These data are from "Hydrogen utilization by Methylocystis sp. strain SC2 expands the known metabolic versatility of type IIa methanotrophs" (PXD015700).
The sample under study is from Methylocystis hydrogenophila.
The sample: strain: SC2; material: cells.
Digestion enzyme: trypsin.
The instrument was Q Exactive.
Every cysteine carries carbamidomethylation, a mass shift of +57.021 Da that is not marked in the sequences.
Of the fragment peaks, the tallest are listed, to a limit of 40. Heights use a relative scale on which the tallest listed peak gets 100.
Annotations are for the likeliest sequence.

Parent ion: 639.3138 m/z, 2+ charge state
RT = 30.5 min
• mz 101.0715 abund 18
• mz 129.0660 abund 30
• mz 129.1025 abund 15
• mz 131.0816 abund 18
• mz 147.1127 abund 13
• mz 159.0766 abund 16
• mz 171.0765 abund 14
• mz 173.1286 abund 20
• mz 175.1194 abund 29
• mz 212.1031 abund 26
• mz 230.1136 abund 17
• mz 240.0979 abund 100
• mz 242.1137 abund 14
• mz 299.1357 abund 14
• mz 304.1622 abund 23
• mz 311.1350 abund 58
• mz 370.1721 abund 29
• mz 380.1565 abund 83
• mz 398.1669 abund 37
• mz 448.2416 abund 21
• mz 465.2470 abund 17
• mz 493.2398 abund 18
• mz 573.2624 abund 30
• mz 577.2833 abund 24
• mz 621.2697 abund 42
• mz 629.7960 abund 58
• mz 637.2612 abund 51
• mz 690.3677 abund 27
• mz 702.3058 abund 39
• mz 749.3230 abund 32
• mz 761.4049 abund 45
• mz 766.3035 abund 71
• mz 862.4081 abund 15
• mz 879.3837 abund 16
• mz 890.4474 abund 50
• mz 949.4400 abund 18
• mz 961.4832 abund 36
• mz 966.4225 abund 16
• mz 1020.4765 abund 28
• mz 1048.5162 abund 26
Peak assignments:
147.1127,y1 +K
448.2416,y4 +TAE
577.2833,y5 +E
690.3677,y6 +I
761.4049,y7 +A
890.4474,y8 +E
961.4832,y9 +A
1048.5162,y10 +S
129.0660,b2 +GA
230.1136,b3 +T
129.1025,y1-H2O
212.1031,b3-H2O
299.1357,b4-H2O
370.1721,b5-H2O
101.0715,a2
Top candidate: GATSAEAIETAEK
Confidence: 99%
Next best: none
Modifications: none; Elemental formula: C52H88N14O23; Error: -1.3 ppm; Cleavages seen: 9 of 12; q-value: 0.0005; Observed mass: 1276.613 Da; Residues whose order the peaks leave open: G1-A2, T10-E12
Probably mixed in: QQASIQGMEER, 2+, precursor 638.80. Ions: y1 175.1194, y2 304.1622, y5 621.2697, y6 749.3230, y7 862.4081, y8 949.4400, y9 1020.4765